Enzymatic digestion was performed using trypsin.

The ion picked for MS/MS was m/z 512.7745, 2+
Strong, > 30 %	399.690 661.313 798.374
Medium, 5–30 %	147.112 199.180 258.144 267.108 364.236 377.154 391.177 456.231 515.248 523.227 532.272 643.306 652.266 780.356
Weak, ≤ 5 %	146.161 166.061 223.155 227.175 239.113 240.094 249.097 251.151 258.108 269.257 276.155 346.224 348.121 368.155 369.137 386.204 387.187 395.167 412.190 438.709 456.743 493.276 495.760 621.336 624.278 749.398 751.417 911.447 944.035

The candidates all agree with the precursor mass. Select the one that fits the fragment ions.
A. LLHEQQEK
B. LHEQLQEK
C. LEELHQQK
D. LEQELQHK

A
Looking at matched b and y ions, we get 12 for A, 7 for B, 3 for C and 3 for D.

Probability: 99%
Marked peaks: y_6(2+) at 399.690; y_6 at 798.374; y_5 at 661.313; y_7(2+) at 456.231; a_2 at 199.180; HE internal at 267.108; b_3 at 364.236; HEQQ internal at 523.227; y_1 at 147.112; y_4-17 at 515.248; y_5-18 at 643.306; y_2-18 at 258.144; y_4 at 532.272; y_6-17(2+) at 391.177; HEQ-18 internal at 377.154; y_6-18 at 780.356; y_3-18 at 386.204; b_6 at 749.398; HEQ internal at 395.167; b_5 at 621.336; HE-28 internal at 239.113; b_3-18 at 346.224; b_2 at 227.175; LH internal at 251.151; b_4 at 493.276; y_2 at 276.155; y_3-17 at 387.187; EQ internal at 258.108; HE-18 internal at 249.097; LH-28 internal at 223.155